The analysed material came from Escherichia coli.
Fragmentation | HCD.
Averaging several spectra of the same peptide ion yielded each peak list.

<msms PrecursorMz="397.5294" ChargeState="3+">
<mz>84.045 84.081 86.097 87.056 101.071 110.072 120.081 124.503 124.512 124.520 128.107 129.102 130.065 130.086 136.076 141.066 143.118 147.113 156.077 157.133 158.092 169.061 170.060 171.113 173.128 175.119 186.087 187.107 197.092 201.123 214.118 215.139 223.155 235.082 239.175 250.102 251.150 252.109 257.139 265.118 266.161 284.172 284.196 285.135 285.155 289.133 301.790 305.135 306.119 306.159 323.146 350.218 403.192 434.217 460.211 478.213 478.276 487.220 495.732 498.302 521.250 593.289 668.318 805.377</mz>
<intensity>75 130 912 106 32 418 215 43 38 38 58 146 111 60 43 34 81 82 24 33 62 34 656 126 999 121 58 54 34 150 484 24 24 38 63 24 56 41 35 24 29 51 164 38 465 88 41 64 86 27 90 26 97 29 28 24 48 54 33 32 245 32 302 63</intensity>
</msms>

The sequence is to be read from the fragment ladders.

The precursor is at m/z 397.5294, its charge is 3+, and its neutral mass is 1189.566 Da.

y-ion ladder, read starting at the C-terminus, from H2O plus a proton (19.018):
y1 175.119: +156.101 = R
y2 306.159: +131.040 = M
y3 434.217: +128.058 = Q
y4 521.250: +87.033 = S
y5 668.318: +147.068 = F
y6 805.377: +137.059 = H
Final y -> MH+: 385.20 = a gap of unknown composition

Together the steps give (385.20 Da)HFSQMR, with each open stretch written as its mass.

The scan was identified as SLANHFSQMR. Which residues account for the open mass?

SLAN accounts for the 385.20 gap (calc. 385.196).
Total: 1189.566 Da calculated, 1189.566 Da from the precursor.

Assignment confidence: 0.99
Labelled peaks: 173.128 = a_2 | 86.097 = imm. L/I | 110.072 = imm. H | 668.318 = y_5 | 521.250 = y_4 | 120.081 = imm. F | 201.123 = b_2 | 175.119 = y_1 | 87.056 = imm. N | 403.192 = y_6^2 | 323.146 = int(ANH) | 289.133 = y_2-NH3 | 84.045 = imm. Q-NH3 | 805.377 = y_6 | 158.092 = y_1-NH3 | 186.087 = int(AN) | 487.220 = y_8-NH3^2 | 252.109 = int(NH) | 285.135 = int(HF) | 257.139 = int(HF-CO) | 495.732 = y_8^2 | 101.071 = imm. Q | 434.217 = y_3 | 460.211 = y_7^2 | 306.159 = y_2